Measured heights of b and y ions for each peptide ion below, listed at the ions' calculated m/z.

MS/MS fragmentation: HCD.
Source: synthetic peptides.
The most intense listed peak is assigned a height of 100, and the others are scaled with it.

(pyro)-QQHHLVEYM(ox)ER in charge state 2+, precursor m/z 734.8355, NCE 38
175.119:37%[y1] 240.098:7%[b2] 304.162:9%[y2] 377.157:100%[b3] 428.209:3%[b7 2+] 451.197:3%[y3] 514.216:74%[b4] 546.761:4%[y8 2+] 614.260:7%[y4] 615.290:3%[y9 2+]
627.300:34%[b5] 726.368:19%[b6] 743.303:8%[y5] 842.371:17%[y6] 855.411:12%[b7] 955.455:15%[y7] 1018.474:2%[b8] 1092.514:6%[y8]

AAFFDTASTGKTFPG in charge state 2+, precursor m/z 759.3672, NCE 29
143.081:5%[b2] 173.092:100%[y2] 290.150:27%[b3] 320.160:8%[y3] 437.218:6%[b4] 549.303:2%[y5] 552.245:4%[b5] 606.325:8%[y6] 653.293:7%[b6] 707.372:7%[y7]
724.330:5%[b7] 794.404:23%[y8] 811.362:3%[b8] 865.441:10%[y9] 966.489:11%[y10] 1081.516:17%[y11] 1097.526:2%[b11] 1198.574:8%[b12] 1228.584:7%[y12] 1345.642:17%[b13]

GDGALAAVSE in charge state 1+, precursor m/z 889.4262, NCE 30
148.060:15%[y1] 230.077:13%[b3] 235.092:50%[y2] 301.114:59%[b4] 334.161:20%[y3] 414.198:59%[b5] 485.235:56%[b6] 556.273:100%[b7] 655.341:56%[b8] 742.373:22%[b9]

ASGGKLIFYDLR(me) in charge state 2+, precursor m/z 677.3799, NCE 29
159.076:4%[b2] 189.135:11%[y1] 273.119:3%[b4] 302.219:100%[y2] 401.214:18%[b5] 417.246:4%[y3] 514.298:35%[b6] 541.324:8%[y8 2+] 569.835:3%[y9 2+] 580.309:11%[y4]
598.345:16%[y10 2+] 627.382:23%[b7] 641.861:16%[y11 2+] 727.377:59%[y5] 774.451:7%[b8] 840.461:60%[y6] 937.514:3%[b9] 953.545:60%[y7] 1052.541:31%[b10] 1081.641:3%[y8]
1195.683:3%[y10]

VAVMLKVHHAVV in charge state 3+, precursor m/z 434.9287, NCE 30
118.086:33%[y1] 171.113:100%[b2] 217.155:13%[y2] 270.181:12%[b3] 395.240:17%[y7 2+] 425.251:20%[y4] 451.782:19%[y8 2+] 508.297:39%[b9 2+] 517.302:44%[y9 2+] 543.816:37%[b10 2+]
562.310:12%[y5] 566.837:40%[y10 2+] 593.350:8%[b11 2+] 602.355:53%[y11 2+] 661.378:14%[y6] 789.473:21%[y7] 902.557:24%[y8] 1033.598:13%[y9]

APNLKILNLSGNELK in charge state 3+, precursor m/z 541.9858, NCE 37
147.113:16%[y1] 169.097:18%[b2] 260.197:25%[y2] 262.663:1%[b5 2+] 319.205:1%[b6 2+] 324.172:1%[y6 2+] 389.239:7%[y3] 503.282:7%[y4] 524.319:19%[b5] 560.304:47%[y5]
618.359:2%[b12 2+] 637.403:24%[b6] 647.336:100%[y6] 750.487:13%[b7] 760.420:23%[y7] 864.530:12%[b8] 874.463:17%[y8] 977.614:1%[b9] 987.547:5%[y9] 1100.631:3%[y10]

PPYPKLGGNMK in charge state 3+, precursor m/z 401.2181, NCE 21
292.166:6%[b5 2+] 310.165:18%[y6 2+] 348.708:18%[b6 2+] 422.739:18%[y8 2+] 455.229:12%[b4] 504.271:12%[y9 2+] 506.239:41%[y5] 552.797:100%[y10 2+] 583.324:24%[b5] 619.323:18%[y6]
844.471:24%[y8]

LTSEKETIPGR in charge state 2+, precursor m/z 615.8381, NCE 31
175.119:9%[y1] 215.139:22%[b2] 232.140:4%[y2] 302.171:2%[b3] 329.193:80%[y3] 400.735:27%[y7 2+] 431.214:10%[b4] 442.277:19%[y4] 465.256:7%[y8 2+] 500.271:7%[b9 2+]
508.772:74%[y9 2+] 543.325:65%[y5] 559.296:79%[y10 2+] 672.367:100%[y6] 688.351:17%[b6] 789.399:9%[b7] 800.462:51%[y7] 902.483:12%[b8] 929.505:22%[y8] 999.536:2%[b9]
1016.537:53%[y9] 1117.585:7%[y10]

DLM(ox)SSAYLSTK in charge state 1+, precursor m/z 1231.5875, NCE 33
147.113:9%[y1] 229.118:8%[b2] 248.160:15%[y2] 335.193:66%[y3] 376.154:47%[b3] 448.277:83%[y4] 463.186:18%[b4] 550.218:10%[b5] 611.340:100%[y5] 621.255:31%[b6]
682.377:43%[y6] 769.409:34%[y7] 784.318:52%[b7] 856.441:31%[y8] 897.402:16%[b8] 1003.477:10%[y9] 1116.561:8%[y10]

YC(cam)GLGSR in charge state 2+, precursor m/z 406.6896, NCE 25
175.119:2%[y1] 262.151:1%[y2] 319.172:12%[y3] 324.101:16%[b2] 325.158:10%[y6 2+] 381.123:5%[b3] 432.257:6%[y4] 489.278:100%[y5] 649.309:41%[y6]

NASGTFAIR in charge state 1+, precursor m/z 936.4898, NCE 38
175.119:100%[y1] 186.087:39%[b2] 273.119:9%[b3] 288.203:12%[y2] 330.141:8%[b4] 359.240:10%[y3] 431.188:19%[b5] 506.309:12%[y4] 578.257:7%[b6] 607.356:4%[y5]
649.294:10%[b7] 664.378:8%[y6] 751.410:6%[y7] 822.447:3%[y8]

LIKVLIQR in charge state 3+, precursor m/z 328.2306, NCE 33
175.119:49%[y1] 227.175:5%[b2] 303.178:49%[y2] 355.270:3%[b3] 378.758:8%[y6 2+] 416.262:41%[y3] 454.339:14%[b4] 529.346:67%[y4] 567.423:2%[b5] 628.414:100%[y5]
756.509:15%[y6]